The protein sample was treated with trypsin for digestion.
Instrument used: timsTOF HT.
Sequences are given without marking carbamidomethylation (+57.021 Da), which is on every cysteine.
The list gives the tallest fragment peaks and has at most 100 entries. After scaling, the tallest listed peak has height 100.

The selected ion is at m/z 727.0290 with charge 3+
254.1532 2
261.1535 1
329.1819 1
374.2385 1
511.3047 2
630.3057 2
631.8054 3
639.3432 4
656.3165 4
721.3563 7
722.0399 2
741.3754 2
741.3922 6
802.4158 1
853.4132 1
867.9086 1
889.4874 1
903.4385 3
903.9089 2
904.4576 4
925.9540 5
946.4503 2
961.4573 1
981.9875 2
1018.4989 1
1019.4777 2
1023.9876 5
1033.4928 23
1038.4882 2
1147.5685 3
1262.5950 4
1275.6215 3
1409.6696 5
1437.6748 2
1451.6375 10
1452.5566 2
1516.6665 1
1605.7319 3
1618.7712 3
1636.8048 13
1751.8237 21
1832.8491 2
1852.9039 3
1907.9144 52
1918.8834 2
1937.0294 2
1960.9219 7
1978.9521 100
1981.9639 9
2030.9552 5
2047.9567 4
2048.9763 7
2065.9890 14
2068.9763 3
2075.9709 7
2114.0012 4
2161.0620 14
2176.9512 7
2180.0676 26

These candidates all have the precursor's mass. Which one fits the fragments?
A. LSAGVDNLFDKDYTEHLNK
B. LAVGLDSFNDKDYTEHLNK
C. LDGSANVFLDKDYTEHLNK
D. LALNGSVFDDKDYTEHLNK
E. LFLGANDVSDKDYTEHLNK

Candidate A, LSAGVDNLFDKDYTEHLNK. b and y ions with a match: 21 for A, 14 for B, 14 for C, 14 for D and 14 for E.

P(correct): 0.99
Assigned peaks: 261.1535 = y2 | 374.2385 = y3 | 511.3047 = y4 | 741.3922 = y6 | 904.4576 = y7 | 1019.4777 = y8 | 1147.5685 = y9 | 1262.5950 = y10 | 631.8054 = y10++ | 1409.6696 = y11 | 1636.8048 = y13 | 1751.8237 = y14 | 925.9540 = y15++ | 1907.9144 = y16 | 1978.9521 = y17 | 2065.9890 = y18 | 1033.4928 = y18++ | 329.1819 = b4 | 1275.6215 = b12 | 903.4385 = b16++ | 1918.8834 = b17 | 1618.7712 = y13-H2O | 867.9086 = y14-NH3++ | 1832.8491 = y15-H2O | 1960.9219 = y17-H2O | 2047.9567 = y18-H2O | 2048.9763 = y18-NH3 | 254.1532 = b3-H2O | 721.3563 = p-NH3+++